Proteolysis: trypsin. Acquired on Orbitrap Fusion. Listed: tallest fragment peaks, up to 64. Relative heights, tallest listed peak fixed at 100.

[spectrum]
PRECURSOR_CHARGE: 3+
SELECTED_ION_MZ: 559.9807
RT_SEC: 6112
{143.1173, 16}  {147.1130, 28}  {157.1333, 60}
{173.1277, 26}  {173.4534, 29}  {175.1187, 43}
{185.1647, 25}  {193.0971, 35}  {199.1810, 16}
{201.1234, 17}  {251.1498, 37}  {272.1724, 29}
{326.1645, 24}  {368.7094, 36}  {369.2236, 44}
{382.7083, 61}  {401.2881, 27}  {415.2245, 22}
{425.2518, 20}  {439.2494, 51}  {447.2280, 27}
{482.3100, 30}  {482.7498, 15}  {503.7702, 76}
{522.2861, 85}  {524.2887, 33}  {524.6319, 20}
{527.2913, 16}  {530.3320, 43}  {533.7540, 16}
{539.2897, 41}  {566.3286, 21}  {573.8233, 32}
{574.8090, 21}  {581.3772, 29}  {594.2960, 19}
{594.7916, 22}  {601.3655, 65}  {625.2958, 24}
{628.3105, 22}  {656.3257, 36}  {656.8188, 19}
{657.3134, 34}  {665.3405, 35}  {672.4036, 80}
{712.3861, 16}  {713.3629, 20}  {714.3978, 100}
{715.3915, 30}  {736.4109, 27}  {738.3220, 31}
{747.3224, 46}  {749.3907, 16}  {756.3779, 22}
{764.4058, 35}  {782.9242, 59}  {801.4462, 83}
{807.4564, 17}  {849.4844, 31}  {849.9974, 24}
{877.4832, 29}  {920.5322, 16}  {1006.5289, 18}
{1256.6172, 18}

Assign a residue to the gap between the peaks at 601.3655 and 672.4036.
The spacing of 71.0381 matches alanine (A), whose residue mass is 71.0371.

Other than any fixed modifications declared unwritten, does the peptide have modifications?
No, there is none to report.

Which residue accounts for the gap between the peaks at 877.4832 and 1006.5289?
The step is 129.0457; glutamate (E) has residue mass 129.0426 and matches it.

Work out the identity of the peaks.
175.1187 -> y1, 401.2881 -> y3, 530.3320 -> y4, 601.3655 -> y5, 672.4036 -> y6, 801.4462 -> y7, 714.3978 -> y12²⁺, 782.9242 -> y13²⁺, 251.1498 -> b2, 522.2861 -> b4, 326.1645 -> b5²⁺, 764.4058 -> b6, 382.7083 -> b6²⁺, 877.4832 -> b7, 439.2494 -> b7²⁺, 1006.5289 -> b8, 503.7702 -> b8²⁺, 539.2897 -> b9²⁺, 574.8090 -> b10²⁺, 736.4109 -> a6

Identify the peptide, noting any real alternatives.
IHDRELLEAAEILR, high

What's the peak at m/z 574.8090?
m/z 574.8090 represents b10²⁺, namely the first 10 residues (IHDRELLEAA), charge 2+.